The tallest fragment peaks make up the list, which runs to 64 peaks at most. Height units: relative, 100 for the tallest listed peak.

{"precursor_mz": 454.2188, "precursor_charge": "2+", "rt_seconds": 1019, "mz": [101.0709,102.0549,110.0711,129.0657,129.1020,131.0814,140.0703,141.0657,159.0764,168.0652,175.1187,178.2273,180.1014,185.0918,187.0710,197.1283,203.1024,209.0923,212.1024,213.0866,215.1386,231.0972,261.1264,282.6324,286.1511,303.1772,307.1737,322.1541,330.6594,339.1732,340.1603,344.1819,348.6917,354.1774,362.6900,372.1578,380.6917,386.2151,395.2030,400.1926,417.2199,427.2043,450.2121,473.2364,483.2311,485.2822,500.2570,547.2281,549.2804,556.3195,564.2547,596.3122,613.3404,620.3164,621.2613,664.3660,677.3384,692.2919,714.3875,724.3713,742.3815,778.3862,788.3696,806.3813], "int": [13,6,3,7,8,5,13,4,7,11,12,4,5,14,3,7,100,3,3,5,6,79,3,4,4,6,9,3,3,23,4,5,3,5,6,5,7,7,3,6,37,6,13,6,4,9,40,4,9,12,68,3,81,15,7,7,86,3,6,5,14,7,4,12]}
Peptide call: TEIM[Oxidation]NQR, probability 0.99
Modified residues: oxidation on M4
Chemical formula: C35H62N12O14S
Theoretical neutral mass: 906.4229 Da
Precursor error: +0.1 ppm
Backbone bonds with an ion: 6 of 6
From protein: Hydroxymethylglutaryl-CoA synthase, mitochondrial (HMGCS2, P54868)
Protein positions: 461-467
Taxon: Homo sapiens
Observed mass: 906.423 Da
Peak assignments:
a2	203.1024
y5	677.3384
y5-64	613.3404
b2	231.0972
y4	564.2547
y4-64	500.2570
y3	417.2199
y5^2+	339.1732
y6-64	742.3815
imm Q	101.0709
y1	175.1187
y6	806.3813
y5-64^2+	307.1737
y3-17	400.1926
imm E	102.0549
y2	303.1772
b2-18	213.0866
b3	344.1819
y6-18	788.3696
y4-17	547.2281
y4^2+	282.6324
y2-17	286.1511
y5-17^2+	330.6594
internal-IM[Oxidation]	261.1264

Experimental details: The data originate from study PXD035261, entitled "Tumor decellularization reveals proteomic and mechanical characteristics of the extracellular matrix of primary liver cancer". Taxon: Homo sapiens. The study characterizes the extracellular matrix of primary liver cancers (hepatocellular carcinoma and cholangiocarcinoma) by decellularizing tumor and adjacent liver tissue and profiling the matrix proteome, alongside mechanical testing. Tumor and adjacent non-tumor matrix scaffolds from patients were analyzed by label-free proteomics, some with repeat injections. Protein digestion was performed with trypsin. The instrument in this experiment was Orbitrap Fusion Lumos; ions were fragmented by HCD.